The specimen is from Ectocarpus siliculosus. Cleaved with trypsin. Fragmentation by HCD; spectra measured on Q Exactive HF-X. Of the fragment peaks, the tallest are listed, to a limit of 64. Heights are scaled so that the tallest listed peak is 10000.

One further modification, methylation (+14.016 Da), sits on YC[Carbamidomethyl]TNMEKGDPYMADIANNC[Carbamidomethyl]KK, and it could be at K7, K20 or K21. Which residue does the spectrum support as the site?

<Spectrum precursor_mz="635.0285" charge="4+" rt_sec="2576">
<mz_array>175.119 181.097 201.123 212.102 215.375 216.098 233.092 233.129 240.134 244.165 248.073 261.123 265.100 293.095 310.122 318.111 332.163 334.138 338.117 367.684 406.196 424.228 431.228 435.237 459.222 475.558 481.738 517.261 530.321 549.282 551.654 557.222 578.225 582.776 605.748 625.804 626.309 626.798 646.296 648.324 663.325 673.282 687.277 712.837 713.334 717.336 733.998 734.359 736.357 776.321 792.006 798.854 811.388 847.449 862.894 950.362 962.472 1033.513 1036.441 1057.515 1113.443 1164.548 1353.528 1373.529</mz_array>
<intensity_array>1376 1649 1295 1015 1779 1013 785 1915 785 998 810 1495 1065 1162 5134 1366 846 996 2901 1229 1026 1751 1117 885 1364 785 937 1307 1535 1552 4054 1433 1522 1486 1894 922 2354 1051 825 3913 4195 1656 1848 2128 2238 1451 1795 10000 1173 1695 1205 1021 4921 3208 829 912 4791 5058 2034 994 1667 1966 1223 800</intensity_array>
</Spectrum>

Checked against y6 at 734.359, y8 at 962.472 and y9 at 1033.513: K7 fits, no fit for K20. The observation of y6 at 734.359, y8 at 962.472 and y9 at 1033.513 is consistent with K7 and inconsistent with K21. Localized to K7: YC[Carbamidomethyl]TNMEK[Methyl]GDPYMADIANNC[Carbamidomethyl]KK.

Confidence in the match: confident
Labelled peaks: 216.10 -> TN internal | 233.13 -> PY-CO internal | 261.12 -> PY internal | 318.11 -> MAD internal | 332.16 -> y5++ | 367.68 -> y6++ | 424.23 -> y7++ | 435.24 -> y3 | 475.56 -> y12+++ | 481.74 -> y8++ | 517.26 -> y9++ | 549.28 -> y4 | 557.22 -> b9++ | 578.23 -> PYMAD internal | 582.78 -> y10++ | 605.75 -> b10++ | 646.30 -> y5-NH3 | 663.33 -> y5 | 687.28 -> b11++ | 712.84 -> y12++ | 713.33 -> y12++ iso1 | 717.34 -> y6-NH3 | 734.36 -> y6 | 792.01 -> y20+++ | 798.85 -> y14++ | 847.45 -> y7 | 962.47 -> y8 | 1033.51 -> y9 | 1113.44 -> b9 | 1164.55 -> y10 | 1373.53 -> b11